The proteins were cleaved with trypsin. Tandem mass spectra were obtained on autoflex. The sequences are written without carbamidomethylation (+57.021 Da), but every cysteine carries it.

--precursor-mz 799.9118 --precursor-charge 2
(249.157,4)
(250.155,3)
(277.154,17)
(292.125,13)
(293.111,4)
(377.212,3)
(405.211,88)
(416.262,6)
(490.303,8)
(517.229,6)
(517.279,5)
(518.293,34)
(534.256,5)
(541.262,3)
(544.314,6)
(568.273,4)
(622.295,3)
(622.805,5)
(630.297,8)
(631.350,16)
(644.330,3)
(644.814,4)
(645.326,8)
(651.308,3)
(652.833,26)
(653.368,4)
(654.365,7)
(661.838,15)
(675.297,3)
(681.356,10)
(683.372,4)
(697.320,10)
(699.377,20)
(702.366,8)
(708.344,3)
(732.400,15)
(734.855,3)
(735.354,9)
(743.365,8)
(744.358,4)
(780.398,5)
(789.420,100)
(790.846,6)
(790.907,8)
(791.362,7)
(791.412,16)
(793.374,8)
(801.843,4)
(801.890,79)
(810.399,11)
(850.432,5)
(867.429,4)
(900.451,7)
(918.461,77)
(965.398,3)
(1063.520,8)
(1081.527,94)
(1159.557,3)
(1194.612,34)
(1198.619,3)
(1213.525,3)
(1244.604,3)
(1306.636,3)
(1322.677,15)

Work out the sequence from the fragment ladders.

Taking the precursor at m/z 799.9118 with its charge of 2+, we get a neutral mass of 1597.809 Da.

y series, read from the C-terminus, starting from water plus a proton (19.018):
y? 416.262: +397.244 = a gap that this step does not resolve
y? 544.314: +128.052 = Q
y? 631.350: +87.036 = S
y? 732.400: +101.050 = T
y? 789.420: +57.020 = G
y? 918.461: +129.041 = E
y? 1081.527: +163.066 = Y
y? 1194.612: +113.085 = L/I
y? 1322.677: +128.065 = Q
MH+ minus the last y ion: 276.14 = possibly L/I + Y

Series: b; read from: N-terminus; start: a proton (1.007):
b2 277.154: +276.147 = possibly L/I + Y
b3 405.211: +128.057 = Q
b4 518.293: +113.082 = L/I
b5 681.356: +163.063 = Y
b6 810.399: +129.043 = E
b7 867.429: +57.030 = G

So far the sequence reads [276.147]QLYEGTSQ[397.244], with masses in place of the unread parts. L is written for L/I.

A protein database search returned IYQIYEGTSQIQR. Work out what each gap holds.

The gap of 276.147 is IY, calculated 276.147.
The gap of 397.244 is IQR, calculated 397.244.
The peptide's calculated mass is 1597.810 Da.

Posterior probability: 0.99
Assignments: 249.157 a2; 277.154 b2; 293.111 int(YE); 377.212 a3; 405.211 b3; 416.262 y3; 490.303 a4; 518.293 b4; 534.256 int(QIYE); 541.262 y9²⁺; 544.314 y4; 568.273 int(YQIY); 631.350 y5; 652.833 y11-H2O²⁺; 653.368 a5; 661.838 y11²⁺; 681.356 b5; 732.400 y6; 734.855 y12-NH3²⁺; 743.365 y12²⁺; 789.420 y7; 790.907 precursor-H2O²⁺; 791.412 precursor-NH3²⁺; 793.374 b6-NH3; 810.399 b6; 867.429 b7; 900.451 y8-H2O; 918.461 y8; 1063.520 y9-H2O; 1081.527 y9; 1194.612 y10; 1322.677 y11